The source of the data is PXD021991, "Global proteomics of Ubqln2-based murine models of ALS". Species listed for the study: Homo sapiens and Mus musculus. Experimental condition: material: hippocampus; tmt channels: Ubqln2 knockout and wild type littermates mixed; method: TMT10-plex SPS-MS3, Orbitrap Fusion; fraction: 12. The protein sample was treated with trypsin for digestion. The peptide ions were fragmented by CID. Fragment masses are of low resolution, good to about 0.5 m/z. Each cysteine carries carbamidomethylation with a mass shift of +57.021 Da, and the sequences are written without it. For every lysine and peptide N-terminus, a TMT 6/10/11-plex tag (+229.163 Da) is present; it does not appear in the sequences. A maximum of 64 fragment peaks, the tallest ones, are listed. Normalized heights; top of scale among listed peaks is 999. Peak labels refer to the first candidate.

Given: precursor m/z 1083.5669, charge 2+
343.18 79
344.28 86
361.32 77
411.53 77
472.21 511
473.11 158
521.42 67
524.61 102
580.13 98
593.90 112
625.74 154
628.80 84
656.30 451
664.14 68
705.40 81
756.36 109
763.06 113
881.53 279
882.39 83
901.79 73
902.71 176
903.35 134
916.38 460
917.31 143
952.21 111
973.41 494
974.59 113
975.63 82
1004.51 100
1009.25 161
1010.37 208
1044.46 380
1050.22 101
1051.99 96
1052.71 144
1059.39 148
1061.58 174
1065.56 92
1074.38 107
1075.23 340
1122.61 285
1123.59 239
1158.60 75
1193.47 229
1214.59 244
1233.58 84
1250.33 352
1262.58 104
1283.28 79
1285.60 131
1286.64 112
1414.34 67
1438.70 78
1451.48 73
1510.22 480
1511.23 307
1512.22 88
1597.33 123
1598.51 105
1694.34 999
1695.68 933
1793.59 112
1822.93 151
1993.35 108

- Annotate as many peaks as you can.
  y(10) = 916.38 | y(11) +G = 973.41 | y(12) +A = 1044.46 | y(14) +GL = 1214.59 | y(15) +A = 1285.60 | y(17)(2+) +PQ = 756.36 | y(20) +QPS = 1822.93 | b(1) +N = 344.28 | b(2) +Q = 472.21 | b(4) +PS = 656.30 | b(6) +PQ = 881.53 | b(7) +A = 952.21 | b(8) +G = 1009.25 | b(9) +L = 1122.61 | b(10) +A = 1193.47 | b(11) +G = 1250.33 | b(11)-NH3 = 1233.58 | precursor-H2O(2+) = 1074.38 | b(2) isotope = 473.11 | b(6) isotope = 882.39 | y(10) isotope = 917.31 | y(11) isotope = 974.59 | b(9) isotope = 1123.59 | y(15) isotope = 1286.64

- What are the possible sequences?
  NQPSPQAGLAGPGPAGYGAAR (99%)

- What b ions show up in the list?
  b1, b2, b4, b6, b7, b8, b9, b10 and b11.

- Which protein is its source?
  Synaptojanin-1 (Synj1, Q8CHC4, Mus musculus), residues 1172 to 1192.